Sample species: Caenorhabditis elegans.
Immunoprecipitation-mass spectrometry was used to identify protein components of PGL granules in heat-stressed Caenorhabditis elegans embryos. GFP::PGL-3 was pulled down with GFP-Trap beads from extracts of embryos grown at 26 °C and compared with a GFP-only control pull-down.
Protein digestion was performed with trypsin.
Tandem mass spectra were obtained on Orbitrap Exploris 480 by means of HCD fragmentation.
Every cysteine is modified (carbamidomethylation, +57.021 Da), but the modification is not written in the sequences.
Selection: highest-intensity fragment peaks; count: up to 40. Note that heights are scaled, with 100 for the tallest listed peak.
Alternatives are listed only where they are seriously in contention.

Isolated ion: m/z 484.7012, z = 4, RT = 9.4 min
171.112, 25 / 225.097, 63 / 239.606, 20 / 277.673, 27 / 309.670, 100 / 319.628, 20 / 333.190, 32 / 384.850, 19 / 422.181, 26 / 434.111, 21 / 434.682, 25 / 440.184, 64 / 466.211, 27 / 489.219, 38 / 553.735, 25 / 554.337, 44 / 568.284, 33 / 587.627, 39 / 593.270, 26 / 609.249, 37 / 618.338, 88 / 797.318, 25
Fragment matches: {"225.097": "b2", "277.673": "y5-CH4SO^2+", "309.670": "y5^2+", "422.181": "b4-H2O", "440.184": "b4", "489.219": "y8^2+", "553.735": "y9^2+", "554.337": "y5-CH4SO", "609.249": "y10-NH3^2+", "618.338": "y5"}
Proposed peptide: SHSQM[+15.9949]DQEDDEPAM[+15.9949]KR
Certainty: probable, 90%
Modified residues: oxidation on M5 and oxidation on M14
Calculated monoisotopic mass: 1934.7735 Da
Precursor mass error: +1.2 ppm
Bonds covered: 5 of 15
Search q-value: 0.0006
Protein: Movement protein (CELE_T23B3.1, P91492)
Organism: Caenorhabditis elegans
Order taken from the database: S1-H2, S3-Q4, M5-Q7, D9-E11, P12-R16